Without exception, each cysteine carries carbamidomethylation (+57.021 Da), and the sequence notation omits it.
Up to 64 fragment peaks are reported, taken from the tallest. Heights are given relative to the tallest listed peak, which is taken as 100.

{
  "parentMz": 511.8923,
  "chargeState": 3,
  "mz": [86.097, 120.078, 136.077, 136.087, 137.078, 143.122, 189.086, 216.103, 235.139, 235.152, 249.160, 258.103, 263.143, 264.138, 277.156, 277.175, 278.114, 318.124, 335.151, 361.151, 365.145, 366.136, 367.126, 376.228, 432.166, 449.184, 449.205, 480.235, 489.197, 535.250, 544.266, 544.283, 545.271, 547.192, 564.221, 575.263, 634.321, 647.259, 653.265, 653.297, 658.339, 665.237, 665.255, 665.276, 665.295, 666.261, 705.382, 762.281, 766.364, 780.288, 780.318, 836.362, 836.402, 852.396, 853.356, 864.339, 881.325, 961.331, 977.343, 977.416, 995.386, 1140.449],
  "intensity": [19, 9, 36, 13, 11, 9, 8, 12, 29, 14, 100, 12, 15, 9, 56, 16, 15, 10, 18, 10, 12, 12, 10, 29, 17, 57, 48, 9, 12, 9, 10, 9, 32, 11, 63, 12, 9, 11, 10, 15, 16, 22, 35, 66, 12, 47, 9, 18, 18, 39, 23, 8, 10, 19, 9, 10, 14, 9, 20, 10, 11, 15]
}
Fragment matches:
86.097 L/I immonium
136.077 Y immonium
249.160 a2+
277.156 b2+
278.114 int YN
318.124 y2-NH3+
335.151 y2+
376.228 b3+
432.166 y3-NH3+
449.184 y3+
489.197 y8-H2O++
547.192 y4-NH3+
564.221 y4+
647.259 y5-H2O+
665.276 y5+
762.281 y6-H2O+
780.288 y6+
881.325 y7+
995.386 y8+
1140.449 y9-H2O+
Proposed sequence: LYVYNTDTDNCR (prob. 99%)
PTMs: only the fixed ones
Matched intensity: 49%
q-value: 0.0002
Source protein: Golgi reassembly-stacking protein 2 (GORASP2, Q9H8Y8)
Position in protein: 163-174
Residues the ladder does not order: L1-Y2, C11-R12

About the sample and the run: The sample comes from Homo sapiens. The peptides come from proteins digested with trypsin. Instrument of acquisition: TripleTOF 5600.